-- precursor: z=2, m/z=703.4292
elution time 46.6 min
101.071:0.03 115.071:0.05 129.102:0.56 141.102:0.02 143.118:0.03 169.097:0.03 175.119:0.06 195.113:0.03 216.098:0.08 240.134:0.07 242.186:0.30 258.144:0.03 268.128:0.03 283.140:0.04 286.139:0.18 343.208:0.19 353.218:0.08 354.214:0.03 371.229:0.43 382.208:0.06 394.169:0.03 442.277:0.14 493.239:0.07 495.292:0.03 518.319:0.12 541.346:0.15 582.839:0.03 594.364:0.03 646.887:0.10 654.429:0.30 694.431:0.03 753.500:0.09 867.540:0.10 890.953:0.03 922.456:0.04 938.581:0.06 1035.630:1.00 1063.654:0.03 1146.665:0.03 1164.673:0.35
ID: LKEPANVLVVPAR [near certain, 99%]
Chemical formula: C64H112N18O17; Monoisotopic mass: 1404.8453 Da; Cleavages seen: 11 of 12; From protein: Malate dehydrogenase (Oxaloacetate-decarboxylating) (NADP(+)), Phosphate acetyltransferase (Pden_0848, A1B0B6); Protein's organism: Paracoccus denitrificans; Neutral mass: 1404.844 Da
Interpreted peaks:
141.10 → internal PA-CO
169.10 → internal PA
175.12 → y1
240.13 → internal KE-H2O
242.19 → b2
258.14 → internal KE
283.14 → internal PAN
343.21 → y3
353.22 → b3-H2O
371.23 → b3
382.21 → internal PANV
442.28 → y4
495.29 → internal PANVL
518.32 → y10^2+
541.35 → y5
582.84 → y11^2+
594.36 → internal PANVLV
646.89 → y12^2+
654.43 → y6
694.43 → p-H2O^2+
753.50 → y7
867.54 → y8
938.58 → y9
1035.63 → y10
1063.65 → b10
1146.67 → y11-H2O
1164.67 → y11

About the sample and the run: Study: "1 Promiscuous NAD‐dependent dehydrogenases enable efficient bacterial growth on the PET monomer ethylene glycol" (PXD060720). The analysed material came from Paracoccus denitrificans SD1. Sample details: material: cells. The protease here was trypsin. The measurements used Orbitrap Exploris 480 as the mass spectrometer and HCD for fragmentation.